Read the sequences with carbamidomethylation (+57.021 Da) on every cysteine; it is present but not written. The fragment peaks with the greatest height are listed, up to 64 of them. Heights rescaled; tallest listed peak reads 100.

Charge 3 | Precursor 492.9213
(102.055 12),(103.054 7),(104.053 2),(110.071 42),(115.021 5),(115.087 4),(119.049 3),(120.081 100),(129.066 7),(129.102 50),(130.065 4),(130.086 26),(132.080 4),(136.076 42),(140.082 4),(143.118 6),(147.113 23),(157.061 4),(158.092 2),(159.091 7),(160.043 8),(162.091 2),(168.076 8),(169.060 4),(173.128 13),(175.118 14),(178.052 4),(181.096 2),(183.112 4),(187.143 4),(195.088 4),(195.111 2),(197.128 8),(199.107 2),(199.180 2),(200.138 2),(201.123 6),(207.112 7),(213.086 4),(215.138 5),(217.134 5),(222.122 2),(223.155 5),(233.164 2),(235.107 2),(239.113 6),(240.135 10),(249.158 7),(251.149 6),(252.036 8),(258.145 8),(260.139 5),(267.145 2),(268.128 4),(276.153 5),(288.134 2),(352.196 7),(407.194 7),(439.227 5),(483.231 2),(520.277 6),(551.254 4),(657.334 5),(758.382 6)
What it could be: {"QGVFSSLTHIMEK": "99%"}
Modifications: none
Bond coverage: 6 of 12
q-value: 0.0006
Precursor neutral mass: 1475.742 Da
Order taken from the database: Q1-L7
Assigned peaks: 102.055 Imm-E, 104.053 Imm-M, 110.071 Imm-H, 120.081 Imm-F, 129.102 y1-H2O, 130.065 y2-NH3 2+, 130.086 y1-NH3, 147.113 y1, 158.092 a2, 168.076 b2-H2O, 169.060 b2-NH3, 173.128 internal-SL-CO, 183.112 internal-SL-H2O, 187.143 internal-LT-CO, 197.128 internal-LT-H2O, 201.123 internal-SL, 207.112 internal-FS-CO, 215.138 internal-LT, 223.155 internal-HI-CO, 235.107 internal-FS, 239.113 internal-TH, 251.149 internal-HI, 258.145 y2-H2O, 267.145 b3-H2O, 268.128 b3-NH3, 276.153 y2, 352.196 internal-LTH, 407.194 y3, 439.227 internal-SLTH, 520.277 y4, 657.334 y5, 758.382 y6

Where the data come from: The material is from Xenopus laevis. Conditions of this sample: material: oocyte lysate, cross-linked, size-exclusion void-volume fractions; time: stage II oocyte. Peptides were produced with trypsin as the protease. Acquired on Q Exactive.